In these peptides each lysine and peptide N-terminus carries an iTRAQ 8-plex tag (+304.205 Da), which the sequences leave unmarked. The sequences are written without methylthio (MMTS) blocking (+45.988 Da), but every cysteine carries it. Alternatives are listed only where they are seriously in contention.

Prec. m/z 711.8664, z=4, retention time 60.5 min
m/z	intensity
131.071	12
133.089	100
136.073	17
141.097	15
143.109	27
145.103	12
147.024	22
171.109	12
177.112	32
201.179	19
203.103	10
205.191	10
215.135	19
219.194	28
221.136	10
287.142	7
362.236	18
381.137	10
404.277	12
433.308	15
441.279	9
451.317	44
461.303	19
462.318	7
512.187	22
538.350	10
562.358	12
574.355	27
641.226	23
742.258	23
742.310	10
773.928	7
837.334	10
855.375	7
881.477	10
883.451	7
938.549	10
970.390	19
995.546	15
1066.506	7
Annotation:
362.24: b1
381.14: y3
433.31: a2
461.30: b2
512.19: y4
641.23: y5
742.26: y6
837.33: y7-H2O
881.48: b15^2
970.39: y8
995.55: b17^2
Best candidate: GVILTSDRPGVFSAGLDLTEMCGR
Estimated confidence: very likely, 90%
Mods: only the fixed ones
Molecular formula: C114[13C]7H202N33[15N]O38S3
Precursor mass error: +2.8 ppm
Bonds covered: 9 of 23
From protein: Enoyl-CoA delta isomerase 1, mitochondrial (ECI1, P42126)
Observed mass: 2843.436 Da
Order not fixed by the main ion series: I3-G15, C22-R24

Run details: Organism of origin: Homo sapiens. Conditions of this sample: strain: Calu-3; material: cells. Proteolytic enzyme: trypsin. MS instrument: TripleTOF 5600.